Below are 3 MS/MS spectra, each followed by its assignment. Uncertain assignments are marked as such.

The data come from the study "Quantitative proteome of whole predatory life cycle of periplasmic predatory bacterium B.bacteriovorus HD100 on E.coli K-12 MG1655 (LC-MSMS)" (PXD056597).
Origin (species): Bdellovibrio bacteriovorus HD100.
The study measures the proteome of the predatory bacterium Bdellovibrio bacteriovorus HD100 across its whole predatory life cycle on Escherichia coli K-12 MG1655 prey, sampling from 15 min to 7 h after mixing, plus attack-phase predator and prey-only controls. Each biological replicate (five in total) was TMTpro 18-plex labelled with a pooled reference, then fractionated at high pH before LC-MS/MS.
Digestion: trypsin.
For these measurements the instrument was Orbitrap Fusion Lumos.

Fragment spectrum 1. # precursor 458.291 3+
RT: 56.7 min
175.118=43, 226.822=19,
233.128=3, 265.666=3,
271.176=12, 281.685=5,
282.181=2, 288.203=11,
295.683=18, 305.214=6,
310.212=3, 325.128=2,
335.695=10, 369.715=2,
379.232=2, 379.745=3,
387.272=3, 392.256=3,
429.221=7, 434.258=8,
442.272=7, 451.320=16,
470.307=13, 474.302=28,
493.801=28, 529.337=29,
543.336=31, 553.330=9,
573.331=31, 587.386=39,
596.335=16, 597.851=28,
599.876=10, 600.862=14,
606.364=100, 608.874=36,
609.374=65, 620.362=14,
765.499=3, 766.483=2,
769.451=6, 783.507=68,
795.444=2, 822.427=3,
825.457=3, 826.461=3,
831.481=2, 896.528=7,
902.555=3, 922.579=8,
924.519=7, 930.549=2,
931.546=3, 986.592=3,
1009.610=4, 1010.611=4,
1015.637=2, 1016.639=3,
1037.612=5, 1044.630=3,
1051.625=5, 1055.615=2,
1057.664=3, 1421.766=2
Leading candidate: (tmtpro)-ERPVLSVLR (0.99)
Modified residues: a TMTpro tag on the N-terminus
Share of listed intensity explained: 46%
Bonds covered: 7 of 8
Peak identities:
* 783.507 = y7
* 175.118 = y1
* 587.386 = y5
* 573.331 = b2-NH3
* 543.336 = b7^2
* 493.801 = b6^2
* 474.302 = y4
* 295.683 = b2^2
* 470.307 = y8^2
* 271.176 = y2-NH3
* 288.203 = y2
* 599.876 = b8^2
* 335.695 = b3-NH3^2
* 434.258 = b1
* 922.579 = y8-NH3
* 305.214 = intact tag
* 769.451 = b4-NH3
* 387.272 = y3
* 986.592 = b6
* 765.499 = y7-H2O
* 310.212 = int(PVL)
* 392.256 = y7^2
* 766.483 = y7-NH3

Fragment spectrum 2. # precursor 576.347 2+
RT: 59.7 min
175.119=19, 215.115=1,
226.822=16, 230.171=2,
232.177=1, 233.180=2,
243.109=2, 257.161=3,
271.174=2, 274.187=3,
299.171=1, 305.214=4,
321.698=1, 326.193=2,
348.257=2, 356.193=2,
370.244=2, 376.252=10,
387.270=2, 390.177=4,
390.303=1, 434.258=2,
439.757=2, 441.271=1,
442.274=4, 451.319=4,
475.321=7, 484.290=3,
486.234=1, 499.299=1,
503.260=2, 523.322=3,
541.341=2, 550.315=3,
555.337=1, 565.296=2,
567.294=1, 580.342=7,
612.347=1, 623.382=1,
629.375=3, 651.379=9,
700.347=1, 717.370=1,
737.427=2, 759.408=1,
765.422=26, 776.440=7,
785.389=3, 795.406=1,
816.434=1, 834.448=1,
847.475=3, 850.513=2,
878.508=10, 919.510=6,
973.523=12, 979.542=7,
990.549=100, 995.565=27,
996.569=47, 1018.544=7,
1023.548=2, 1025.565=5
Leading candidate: (tmtpro)-AFGANLVR (0.65); or (tmtpro)-AFGANIVR (0.35)
Peak identities, assuming the first:
* 765.422 = b5
* 175.119 = y1
* 376.252 = b1
* 878.508 = b6
* 651.379 = b4
* 776.440 = y7
* 580.342 = b3
* 390.177 = int(FGAN)
* 305.214 = intact tag
* 629.375 = y6
* 484.290 = y4-NH3
* 523.322 = b2
* 257.161 = y2-NH3
* 274.187 = y2
* 348.257 = a1
* 243.109 = int(GAN)
* 737.427 = a5
* 850.513 = a6
* 356.193 = int(GANL)
* 370.244 = y3-NH3
* 387.270 = y3
* 623.382 = a4
* 299.171 = int(ANL)
* 759.408 = y7-NH3
* 612.347 = y6-NH3

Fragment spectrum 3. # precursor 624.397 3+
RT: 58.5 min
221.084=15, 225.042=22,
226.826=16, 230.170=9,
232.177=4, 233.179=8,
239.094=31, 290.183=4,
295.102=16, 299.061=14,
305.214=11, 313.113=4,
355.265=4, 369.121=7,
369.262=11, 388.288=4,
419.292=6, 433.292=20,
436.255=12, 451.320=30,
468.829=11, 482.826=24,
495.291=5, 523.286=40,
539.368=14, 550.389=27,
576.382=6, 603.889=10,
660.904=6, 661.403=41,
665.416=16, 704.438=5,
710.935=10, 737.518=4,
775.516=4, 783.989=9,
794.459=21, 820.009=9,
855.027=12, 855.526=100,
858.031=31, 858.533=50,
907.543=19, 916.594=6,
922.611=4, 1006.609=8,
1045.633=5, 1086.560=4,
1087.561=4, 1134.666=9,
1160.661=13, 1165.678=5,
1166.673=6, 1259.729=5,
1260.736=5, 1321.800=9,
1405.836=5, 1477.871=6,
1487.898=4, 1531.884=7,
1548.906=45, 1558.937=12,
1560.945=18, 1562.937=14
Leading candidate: (tmtpro)-K(tmtpro)QVLEDVK(tmtpro) (0.99)
Modified residues: a TMTpro tag on the N-terminus, a TMTpro tag on K1 and a TMTpro tag on K8
Share of listed intensity explained: 31%
Bonds covered: 7 of 7
Peak identities:
* 661.403 = b6^2
* 451.320 = y1
* 550.389 = y2
* 482.826 = b3^2
* 794.459 = y4
* 433.292 = b2^2
* 907.543 = y5
* 665.416 = y3
* 539.368 = b4^2
* 305.214 = intact tag
* 369.262 = b1^2
* 710.935 = b7^2
* 603.889 = b5^2
* 1134.666 = y7
* 1321.800 = b6
* 1006.609 = y6
* 495.291 = y6-NH3^2
* 737.518 = b1